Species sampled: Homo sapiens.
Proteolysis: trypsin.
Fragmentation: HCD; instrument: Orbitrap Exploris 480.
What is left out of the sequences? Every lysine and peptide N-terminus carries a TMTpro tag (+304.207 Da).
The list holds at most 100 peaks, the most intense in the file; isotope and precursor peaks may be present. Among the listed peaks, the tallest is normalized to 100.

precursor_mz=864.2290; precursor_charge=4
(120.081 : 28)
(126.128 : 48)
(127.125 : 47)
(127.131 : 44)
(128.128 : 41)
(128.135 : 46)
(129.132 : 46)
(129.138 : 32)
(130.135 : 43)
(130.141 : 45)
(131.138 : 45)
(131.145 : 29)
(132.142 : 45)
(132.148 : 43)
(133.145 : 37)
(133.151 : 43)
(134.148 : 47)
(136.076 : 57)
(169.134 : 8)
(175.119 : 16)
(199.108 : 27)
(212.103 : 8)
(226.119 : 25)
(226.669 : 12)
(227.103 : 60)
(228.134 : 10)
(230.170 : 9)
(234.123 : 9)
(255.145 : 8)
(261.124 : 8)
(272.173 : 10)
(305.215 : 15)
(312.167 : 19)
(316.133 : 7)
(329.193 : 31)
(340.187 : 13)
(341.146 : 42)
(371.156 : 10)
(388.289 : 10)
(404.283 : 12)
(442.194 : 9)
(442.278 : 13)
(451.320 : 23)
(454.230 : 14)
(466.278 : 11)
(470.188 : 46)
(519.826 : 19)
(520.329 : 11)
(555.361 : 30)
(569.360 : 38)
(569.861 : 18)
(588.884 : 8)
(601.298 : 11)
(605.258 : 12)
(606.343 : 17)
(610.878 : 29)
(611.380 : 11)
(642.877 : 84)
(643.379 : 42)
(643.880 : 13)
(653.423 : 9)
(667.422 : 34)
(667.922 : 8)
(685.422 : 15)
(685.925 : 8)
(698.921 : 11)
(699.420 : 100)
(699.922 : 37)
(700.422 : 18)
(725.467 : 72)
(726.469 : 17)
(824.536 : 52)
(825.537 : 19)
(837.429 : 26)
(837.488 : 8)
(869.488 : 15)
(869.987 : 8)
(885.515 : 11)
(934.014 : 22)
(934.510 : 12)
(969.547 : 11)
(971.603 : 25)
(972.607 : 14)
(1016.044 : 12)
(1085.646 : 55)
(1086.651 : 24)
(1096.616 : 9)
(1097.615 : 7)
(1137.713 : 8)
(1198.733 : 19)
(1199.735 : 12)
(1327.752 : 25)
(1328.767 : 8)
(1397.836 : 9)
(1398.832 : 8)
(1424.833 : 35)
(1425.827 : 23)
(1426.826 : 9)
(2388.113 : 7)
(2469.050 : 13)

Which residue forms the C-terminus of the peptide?
That is arginine (R).

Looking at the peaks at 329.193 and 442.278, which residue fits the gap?
Observed 113.085, residue mass 113.084, matched to leucine or isoleucine (L/I).

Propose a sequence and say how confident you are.
VSDKVM(+15.99)IPQDEYPEINFVGLLIGPR (0.99)

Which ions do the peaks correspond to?
120.081 is immonium F, 126.128 is tag reporter, 127.125 is tag reporter, 127.131 is tag reporter, 128.128 is tag reporter, 128.135 is tag reporter, 129.132 is tag reporter, 129.138 is tag reporter, 130.135 is tag reporter, 130.141 is tag reporter, 131.138 is tag reporter, 131.145 is tag reporter, 132.142 is tag reporter, 132.148 is tag reporter, 133.145 is tag reporter, 133.151 is tag reporter, 134.148 is tag reporter, 136.076 is immonium Y, 175.119 is y(1), 199.108 is int PE-CO, 226.119 is int PQ, 227.103 is int PE, 228.134 is int IN, 255.145 is y(2)-NH3, 261.124 is int YP, 272.173 is y(2), 305.215 is whole tag, 312.167 is y(3)-NH3, 329.193 is y(3), 340.187 is int PEI, 341.146 is int PQD, 404.283 is b(1), 442.278 is y(4), 454.230 is int IPQD, 470.188 is int PQDE, 519.826 is b(4)^2, 520.329 is b(4)^2 isotope, 555.361 is y(5), 569.360 is b(5)^2, 569.861 is b(5)^2 isotope, 601.298 is int PEINF, 606.343 is b(3), 642.877 is b(6)^2, 643.379 is b(6)^2 isotope, 643.880 is b(6)^2 2nd isotope, 699.420 is b(7)^2, 699.922 is b(7)^2 isotope, 700.422 is b(7)^2 2nd isotope, 725.467 is y(7), 726.469 is y(7) isotope, 824.536 is y(8), 825.537 is y(8) isotope, 869.488 is b(10)^2, 869.987 is b(10)^2 isotope, 934.014 is b(11)^2, 934.510 is b(11)^2 isotope, 971.603 is y(9), 972.607 is y(9) isotope, 1085.646 is y(10), 1086.651 is y(10) isotope, 1137.713 is b(5), 1198.733 is y(11), 1199.735 is y(11) isotope, 1397.836 is b(7), 1398.832 is b(7) isotope, 1424.833 is y(13), 1425.827 is y(13) isotope, 1426.826 is y(13) 2nd isotope

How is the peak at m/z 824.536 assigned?
The ion observed at m/z 824.536 is y(8). It represents the last 8 residues (VGLLIGPR), charge 1+.